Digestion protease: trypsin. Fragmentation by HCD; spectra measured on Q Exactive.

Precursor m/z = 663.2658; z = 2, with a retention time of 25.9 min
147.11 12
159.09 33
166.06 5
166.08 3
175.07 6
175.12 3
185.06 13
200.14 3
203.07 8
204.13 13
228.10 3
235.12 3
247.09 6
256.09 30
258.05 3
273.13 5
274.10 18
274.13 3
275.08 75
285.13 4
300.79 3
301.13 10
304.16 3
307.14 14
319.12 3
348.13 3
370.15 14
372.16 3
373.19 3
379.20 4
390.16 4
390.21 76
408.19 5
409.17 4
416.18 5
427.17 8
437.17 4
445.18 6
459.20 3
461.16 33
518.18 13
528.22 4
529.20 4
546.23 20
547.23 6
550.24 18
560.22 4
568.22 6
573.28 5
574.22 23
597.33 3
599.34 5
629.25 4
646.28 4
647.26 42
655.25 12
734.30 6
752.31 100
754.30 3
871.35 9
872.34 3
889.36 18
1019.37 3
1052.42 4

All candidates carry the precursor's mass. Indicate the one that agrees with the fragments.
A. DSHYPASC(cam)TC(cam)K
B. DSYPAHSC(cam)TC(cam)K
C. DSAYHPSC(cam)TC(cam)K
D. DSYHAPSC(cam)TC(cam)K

Candidate C. Ion types: b and y; matched: 7 for A, 7 for B, 13 for C and 9 for D.

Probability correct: 99%
Peaks accounted for: 752.31: y6, 256.09: b3-H2O, 574.22: b5, 546.23: a5, 274.10: b3, 889.36: y7, 307.14: y2, 185.06: b2-H2O, 147.11: y1, 655.25: y5, 871.35: y7-H2O, 203.07: b2, 445.18: y7++, 568.22: y4, 175.07: a2, 734.30: y6-H2O, 408.19: y3, 1052.42: y8, 409.17: a4, 437.17: b4, 372.16: internal-AYH, 319.12: y5-H2O++, 459.20: internal-SAYH, 872.34: y7-NH3